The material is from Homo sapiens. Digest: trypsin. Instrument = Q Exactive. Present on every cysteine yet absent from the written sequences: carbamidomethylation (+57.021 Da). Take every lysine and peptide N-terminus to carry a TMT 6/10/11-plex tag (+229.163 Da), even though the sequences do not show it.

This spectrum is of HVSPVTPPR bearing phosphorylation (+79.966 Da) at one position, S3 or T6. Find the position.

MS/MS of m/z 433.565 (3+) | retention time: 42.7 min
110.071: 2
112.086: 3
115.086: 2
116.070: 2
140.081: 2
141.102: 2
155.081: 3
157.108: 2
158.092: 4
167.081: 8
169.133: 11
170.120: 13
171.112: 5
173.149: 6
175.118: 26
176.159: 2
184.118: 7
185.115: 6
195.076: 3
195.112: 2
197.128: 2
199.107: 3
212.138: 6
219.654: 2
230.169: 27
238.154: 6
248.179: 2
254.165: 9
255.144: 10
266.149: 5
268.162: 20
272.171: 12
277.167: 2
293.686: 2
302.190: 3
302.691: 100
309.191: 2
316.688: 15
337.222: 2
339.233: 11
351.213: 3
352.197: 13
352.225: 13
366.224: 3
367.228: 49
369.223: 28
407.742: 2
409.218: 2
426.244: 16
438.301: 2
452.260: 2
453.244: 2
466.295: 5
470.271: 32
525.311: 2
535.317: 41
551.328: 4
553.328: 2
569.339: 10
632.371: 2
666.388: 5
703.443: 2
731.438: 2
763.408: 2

The residue carrying it is S3: HVS[+79.9663]PVTPPR. Agreement with y4 at 470.271, y5 at 569.339 and y6 at 666.388 is found for S3 but not for T6.

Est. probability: 99%
Annotation:
* 110.07 = H immonium
* 112.09 = R-NH3 immonium
* 157.11 = y1-H2O
* 158.09 = y1-NH3
* 169.13 = int. PV-CO
* 171.11 = int. TP-CO
* 175.12 = y1
* 184.12 = b1++
* 185.12 = y3++
* 195.11 = int. PP
* 197.13 = int. PV
* 199.11 = int. TP
* 230.17 = cleaved tag
* 255.14 = y2-NH3
* 268.16 = b3-H3PO4++
* 272.17 = y2
* 316.69 = b4-H3PO4++
* 339.23 = a1
* 351.21 = y3-H2O
* 352.20 = y3-NH3
* 366.22 = b5-H3PO4++
* 367.23 = b1
* 369.22 = y3
* 438.30 = a2
* 452.26 = y4-H2O
* 453.24 = y4-NH3
* 466.30 = b2
* 470.27 = y4
* 535.32 = b3-H3PO4
* 551.33 = y5-H2O
* 569.34 = y5
* 632.37 = b4-H3PO4
* 666.39 = y6
* 731.44 = b5-H3PO4